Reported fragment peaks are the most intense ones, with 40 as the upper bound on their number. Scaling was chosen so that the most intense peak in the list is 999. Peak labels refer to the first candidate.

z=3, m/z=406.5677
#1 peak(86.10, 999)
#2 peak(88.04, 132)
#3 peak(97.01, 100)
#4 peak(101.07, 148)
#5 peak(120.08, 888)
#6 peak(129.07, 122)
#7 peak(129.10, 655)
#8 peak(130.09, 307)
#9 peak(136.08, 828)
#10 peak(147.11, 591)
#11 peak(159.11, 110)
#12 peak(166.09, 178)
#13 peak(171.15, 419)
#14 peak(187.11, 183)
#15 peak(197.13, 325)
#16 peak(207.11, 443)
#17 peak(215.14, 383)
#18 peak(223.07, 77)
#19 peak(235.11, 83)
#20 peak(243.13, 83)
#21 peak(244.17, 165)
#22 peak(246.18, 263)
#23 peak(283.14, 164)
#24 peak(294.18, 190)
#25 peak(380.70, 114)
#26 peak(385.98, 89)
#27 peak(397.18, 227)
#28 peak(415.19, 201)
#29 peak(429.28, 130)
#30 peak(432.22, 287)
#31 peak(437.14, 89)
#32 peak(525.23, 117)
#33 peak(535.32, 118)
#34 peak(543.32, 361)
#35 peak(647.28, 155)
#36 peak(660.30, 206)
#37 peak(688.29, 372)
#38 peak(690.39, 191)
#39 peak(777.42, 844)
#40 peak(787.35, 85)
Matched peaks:
y1: 147.11
y2: 244.17
y4: 429.28
y5: 543.32
y6: 690.39
y7: 777.42
b2: 243.13
y1-H2O: 129.10
y1-NH3: 130.09
y7-NH3++: 380.70
a2: 215.14
int VS-CO: 159.11
int VS: 187.11
int SF-CO: 207.11
int SF: 235.11
imm(L/I): 86.10
imm(F): 120.08
Peptide call: EIVVSFNGKPK 0.99
Elemental formula: C56H92N14O16; Calculated mass: 1216.6816 Da; Matched intensity: 57%; Bond coverage: 7 of 10; Taxon: Flavobacterium johnsoniae; Residues whose order the peaks leave open: E1-I2, G8-K9

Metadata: Origin (species): Flavobacterium johnsoniae. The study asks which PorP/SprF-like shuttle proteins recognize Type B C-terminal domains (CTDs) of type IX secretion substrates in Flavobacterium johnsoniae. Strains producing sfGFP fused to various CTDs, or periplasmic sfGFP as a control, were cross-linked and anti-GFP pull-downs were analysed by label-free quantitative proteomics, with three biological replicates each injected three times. Recorded for this sample: strain: CJ1827 (streptomycin-resistant derivative of ATCC 17061); material: cell lysate; medium: Casitone Yeast Extract (CYE); extract: anti-GFP co-immunoprecipitation after DSSO cross-linking. The protein sample was treated with trypsin for digestion. Measurements were performed with Q Exactive Plus as the instrument. The software merged each recognised isotope cluster into one peak at charge 1.